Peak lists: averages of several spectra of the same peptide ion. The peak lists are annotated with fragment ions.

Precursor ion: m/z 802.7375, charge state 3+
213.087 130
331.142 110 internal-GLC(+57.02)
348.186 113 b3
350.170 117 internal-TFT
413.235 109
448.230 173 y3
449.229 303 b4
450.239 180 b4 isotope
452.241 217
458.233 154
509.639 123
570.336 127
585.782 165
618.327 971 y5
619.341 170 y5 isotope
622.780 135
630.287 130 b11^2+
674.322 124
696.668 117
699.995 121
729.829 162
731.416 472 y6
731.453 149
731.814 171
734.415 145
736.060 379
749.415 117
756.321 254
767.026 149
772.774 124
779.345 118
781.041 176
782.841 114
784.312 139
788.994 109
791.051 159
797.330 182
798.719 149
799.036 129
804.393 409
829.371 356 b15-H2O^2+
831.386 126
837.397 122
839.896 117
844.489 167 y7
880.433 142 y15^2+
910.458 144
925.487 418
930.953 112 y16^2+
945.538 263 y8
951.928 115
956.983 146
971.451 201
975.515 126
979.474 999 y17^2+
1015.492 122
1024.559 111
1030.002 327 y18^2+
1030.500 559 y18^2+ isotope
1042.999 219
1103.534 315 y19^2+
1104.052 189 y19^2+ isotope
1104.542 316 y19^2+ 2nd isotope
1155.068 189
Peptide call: VTFTPTVEHC(+57.02)SMATIIGLC(+57.02)IR (99%)
Theoretical neutral mass: 2405.1905 Da; Intensity explained: 48%; Backbone bonds with an ion: 11 of 20

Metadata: Sampled organism(s): Zea mays. Fragmentation type: CID.